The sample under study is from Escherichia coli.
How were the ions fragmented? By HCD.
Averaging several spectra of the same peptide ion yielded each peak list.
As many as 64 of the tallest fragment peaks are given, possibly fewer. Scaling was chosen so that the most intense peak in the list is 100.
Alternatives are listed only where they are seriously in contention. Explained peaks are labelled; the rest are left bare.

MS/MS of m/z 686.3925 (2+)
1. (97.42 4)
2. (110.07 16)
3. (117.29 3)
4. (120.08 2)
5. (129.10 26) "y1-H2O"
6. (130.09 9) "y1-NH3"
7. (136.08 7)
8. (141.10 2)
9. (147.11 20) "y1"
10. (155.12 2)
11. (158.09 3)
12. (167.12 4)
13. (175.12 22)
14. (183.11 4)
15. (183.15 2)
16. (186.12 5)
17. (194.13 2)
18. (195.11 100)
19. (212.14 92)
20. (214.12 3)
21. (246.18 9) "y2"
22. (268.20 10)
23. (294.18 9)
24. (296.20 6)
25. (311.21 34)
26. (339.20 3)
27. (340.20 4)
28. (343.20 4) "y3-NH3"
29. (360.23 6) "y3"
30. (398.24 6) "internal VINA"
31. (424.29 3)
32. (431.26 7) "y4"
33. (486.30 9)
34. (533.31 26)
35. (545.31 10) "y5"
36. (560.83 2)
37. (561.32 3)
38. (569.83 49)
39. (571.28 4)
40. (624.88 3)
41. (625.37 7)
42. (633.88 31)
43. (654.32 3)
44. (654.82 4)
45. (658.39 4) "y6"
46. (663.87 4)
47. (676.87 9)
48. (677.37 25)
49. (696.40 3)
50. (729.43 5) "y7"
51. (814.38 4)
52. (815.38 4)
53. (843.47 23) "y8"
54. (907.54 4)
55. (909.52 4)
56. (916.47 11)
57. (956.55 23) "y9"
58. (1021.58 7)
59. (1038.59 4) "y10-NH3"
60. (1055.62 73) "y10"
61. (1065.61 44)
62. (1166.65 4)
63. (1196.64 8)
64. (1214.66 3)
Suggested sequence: KM(cam)VINALNANVK
How sure: 70%
Other possibilities: K(cam)MVINALNANVK, 20%; (cam)-KMVINALNANVK, 10%
Species: Escherichia coli